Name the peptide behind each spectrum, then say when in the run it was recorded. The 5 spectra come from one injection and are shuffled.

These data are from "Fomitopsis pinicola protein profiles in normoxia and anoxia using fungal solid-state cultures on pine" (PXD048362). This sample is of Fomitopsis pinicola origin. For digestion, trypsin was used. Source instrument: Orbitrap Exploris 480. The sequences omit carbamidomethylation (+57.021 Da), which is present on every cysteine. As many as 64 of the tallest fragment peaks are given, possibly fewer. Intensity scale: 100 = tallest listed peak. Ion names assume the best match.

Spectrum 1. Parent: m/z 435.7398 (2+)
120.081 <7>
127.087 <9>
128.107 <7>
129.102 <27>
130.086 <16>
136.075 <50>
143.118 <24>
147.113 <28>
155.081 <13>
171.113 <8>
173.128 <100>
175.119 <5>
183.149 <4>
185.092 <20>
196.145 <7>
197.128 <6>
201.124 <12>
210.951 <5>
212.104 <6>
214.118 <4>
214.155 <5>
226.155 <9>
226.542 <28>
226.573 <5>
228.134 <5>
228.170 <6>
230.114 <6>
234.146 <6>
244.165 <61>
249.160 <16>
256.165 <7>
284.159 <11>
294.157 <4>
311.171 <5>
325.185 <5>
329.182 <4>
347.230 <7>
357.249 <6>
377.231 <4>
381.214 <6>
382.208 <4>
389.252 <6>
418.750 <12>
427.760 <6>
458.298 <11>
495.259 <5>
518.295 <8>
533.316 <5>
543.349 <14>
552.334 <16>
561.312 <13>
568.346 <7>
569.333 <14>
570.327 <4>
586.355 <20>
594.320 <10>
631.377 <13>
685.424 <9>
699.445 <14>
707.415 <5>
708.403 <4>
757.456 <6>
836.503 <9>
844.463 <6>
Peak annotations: 147.113 (y1), 234.146 (y2), 381.214 (y3), 495.259 (y4), 594.320 (y5), 707.415 (y6), 129.102 (y1-H2O), 130.086 (y1-NH3), 249.160 (a2), 120.081 (imm. F), 136.075 (imm. Y)
Peptide matches:
1) YLVNFSK - 0.99
Further peaks fit a co-eluting peptide: TVGPLHGVPVSIK, charge 3, m/z 435.26; its peaks: 201.124 (b2), 347.230 (y3), 543.349 (y5), 699.445 (y7), 836.503 (y8)
Eluted at 44.5 min

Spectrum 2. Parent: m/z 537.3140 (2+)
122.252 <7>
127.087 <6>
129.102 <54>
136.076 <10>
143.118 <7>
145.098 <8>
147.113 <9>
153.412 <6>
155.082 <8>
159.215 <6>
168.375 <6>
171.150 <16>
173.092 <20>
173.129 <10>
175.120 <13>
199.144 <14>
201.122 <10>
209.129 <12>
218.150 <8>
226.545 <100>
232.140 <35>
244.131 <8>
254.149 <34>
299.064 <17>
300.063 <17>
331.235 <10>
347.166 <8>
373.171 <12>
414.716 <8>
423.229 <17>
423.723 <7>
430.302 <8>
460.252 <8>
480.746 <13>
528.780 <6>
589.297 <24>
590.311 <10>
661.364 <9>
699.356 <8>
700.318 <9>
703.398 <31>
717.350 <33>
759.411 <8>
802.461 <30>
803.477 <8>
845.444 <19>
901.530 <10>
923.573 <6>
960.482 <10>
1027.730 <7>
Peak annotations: 147.113 (y1), 218.150 (y2), 331.235 (y3), 430.302 (y4), 703.398 (y7), 802.461 (y8), 901.530 (y9), 173.092 (b2), 129.102 (y1-H2O), 201.122 (y2-NH3), 155.082 (b2-H2O), 254.149 (b3-H2O), 145.098 (a2), 373.171 (int(VADS))
Peptide matches:
1) ATVVADSVIAK - 0.99
Eluted at 33.5 min

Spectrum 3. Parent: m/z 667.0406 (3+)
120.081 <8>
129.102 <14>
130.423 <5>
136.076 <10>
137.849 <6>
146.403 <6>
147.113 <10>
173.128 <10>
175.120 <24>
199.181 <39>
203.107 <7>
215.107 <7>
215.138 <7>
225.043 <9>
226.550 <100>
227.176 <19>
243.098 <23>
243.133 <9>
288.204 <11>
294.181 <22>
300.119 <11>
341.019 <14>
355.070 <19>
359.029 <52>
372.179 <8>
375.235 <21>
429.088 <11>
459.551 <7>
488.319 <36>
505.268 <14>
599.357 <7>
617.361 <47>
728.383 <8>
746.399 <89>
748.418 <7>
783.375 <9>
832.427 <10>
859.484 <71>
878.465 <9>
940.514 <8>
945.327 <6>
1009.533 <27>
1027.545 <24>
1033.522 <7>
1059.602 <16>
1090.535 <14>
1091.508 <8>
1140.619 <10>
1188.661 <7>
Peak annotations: 175.120 (y1), 288.204 (y2), 375.235 (y3), 488.319 (y4), 617.361 (y5), 746.399 (y6), 859.484 (y7), 1059.602 (y9), 1188.661 (y10), 227.176 (b2), 940.514 (b8), 1027.545 (b9), 1140.619 (b10), 599.357 (y5-H2O), 878.465 (y15-NH3^2), 1009.533 (b9-H2O), 505.268 (b9-H2O^2), 199.181 (a2), 215.138 (int(LE-CO)), 243.133 (int(LE)), 372.179 (int(LEE))
Peptide matches:
1) LLQNKDVESILEELSIR - 0.99
Eluted at 93.9 min

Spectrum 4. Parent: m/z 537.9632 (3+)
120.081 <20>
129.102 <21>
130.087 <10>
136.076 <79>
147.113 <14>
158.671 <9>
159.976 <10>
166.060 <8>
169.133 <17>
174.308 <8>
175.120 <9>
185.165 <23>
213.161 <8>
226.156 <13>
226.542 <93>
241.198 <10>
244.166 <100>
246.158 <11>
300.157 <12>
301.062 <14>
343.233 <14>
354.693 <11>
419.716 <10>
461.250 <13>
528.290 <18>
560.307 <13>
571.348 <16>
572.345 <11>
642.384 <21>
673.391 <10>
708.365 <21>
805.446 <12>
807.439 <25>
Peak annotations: 147.113 (y1), 244.166 (y2), 343.233 (y3), 571.348 (y5), 642.384 (y6), 805.446 (y7), 213.161 (b2), 708.365 (b6), 354.693 (b6^2), 807.439 (b7), 129.102 (y1-H2O), 130.087 (y1-NH3), 226.156 (y2-H2O), 461.250 (b4-H2O), 185.165 (a2), 300.157 (int(AVE)), 136.076 (imm. Y)
Peptide matches:
1) VLEHTQVYAVEVPK - 0.99
Eluted at 42.5 min

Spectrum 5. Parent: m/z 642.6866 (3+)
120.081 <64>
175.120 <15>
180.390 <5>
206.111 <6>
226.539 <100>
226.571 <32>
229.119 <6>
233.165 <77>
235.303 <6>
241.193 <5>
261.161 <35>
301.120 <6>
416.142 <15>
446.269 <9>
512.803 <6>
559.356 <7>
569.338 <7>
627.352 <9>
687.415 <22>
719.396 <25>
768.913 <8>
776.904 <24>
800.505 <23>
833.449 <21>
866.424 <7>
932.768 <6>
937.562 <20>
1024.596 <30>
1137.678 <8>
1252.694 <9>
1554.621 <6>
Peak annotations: 175.120 (y1), 446.269 (y4), 559.356 (y5), 687.415 (y6), 800.505 (y7), 937.562 (y8), 1024.596 (y9), 512.803 (y9^2), 1137.678 (y10), 569.338 (y10^2), 1252.694 (y11), 719.396 (y13^2), 776.904 (y14^2), 833.449 (y15^2), 261.161 (b2), 233.165 (a2), 229.119 (int(ID)), 416.142 (int(DGQD)), 120.081 (imm. F)
Peptide matches:
1) IFIDGQDISHIQLASLR - 0.99
Eluted at 79.0 min